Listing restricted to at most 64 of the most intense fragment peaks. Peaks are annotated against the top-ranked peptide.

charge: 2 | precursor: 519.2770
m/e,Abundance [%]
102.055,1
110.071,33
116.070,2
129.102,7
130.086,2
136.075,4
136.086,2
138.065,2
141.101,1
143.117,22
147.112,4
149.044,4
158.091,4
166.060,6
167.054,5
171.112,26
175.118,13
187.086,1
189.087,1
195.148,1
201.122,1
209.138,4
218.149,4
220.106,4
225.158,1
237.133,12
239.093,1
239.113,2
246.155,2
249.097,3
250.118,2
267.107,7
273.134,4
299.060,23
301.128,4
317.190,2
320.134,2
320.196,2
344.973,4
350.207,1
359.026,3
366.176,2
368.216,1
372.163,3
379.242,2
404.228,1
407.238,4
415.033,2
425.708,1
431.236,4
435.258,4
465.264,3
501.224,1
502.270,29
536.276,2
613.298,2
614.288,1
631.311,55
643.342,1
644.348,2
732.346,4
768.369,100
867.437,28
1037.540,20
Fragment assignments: 175.12 y1 +R | 246.16 y2 +A | 317.19 y3 +A | 431.24 y4 +N | 502.27 y5 +A | 631.31 y6 +E | 768.37 y7 +H | 867.44 y8 +V | 171.11 b2 +AV | 407.24 b4 +VH | 536.28 b5 +E | 158.09 y1-NH3 | 613.30 y6-H2O | 614.29 y6-NH3 | 425.71 y8-NH3(2+) | 143.12 a2 | 379.24 a4 | 1037.54 parent | 209.14 VH-CO internal | 237.13 VH internal | 239.11 HE-CO internal | 249.10 HE-H2O internal | 267.11 HE internal | 366.18 VHE internal | 102.06 imm(E) | 110.07 imm(H)
Assignment: AVVHEANAAR - high
Molecular formula: C43H72N16O14
Share of listed intensity explained: 76%
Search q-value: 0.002
Protein: Large ribosomal subunit protein uL4m (DASC09_021090, A0AAV5QK35)
Observed mass: 1036.539 Da
Residues whose order the peaks leave open: A1-V2

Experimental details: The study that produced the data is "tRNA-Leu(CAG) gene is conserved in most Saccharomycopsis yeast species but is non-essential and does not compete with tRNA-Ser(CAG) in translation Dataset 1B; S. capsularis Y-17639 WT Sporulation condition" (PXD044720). The sample was sourced from Saccharomycopsis capsularis. The sample: strain: Y-17639; genotype: wild type; material: cells; medium: YM agar; time: 24 days; condition: sporulation. Proteolysis was carried out with trypsin. Acquisition instrument: Q Exactive. Peaks come from MaxQuant's processed lists, in which most multiply charged fragments are given as 1+.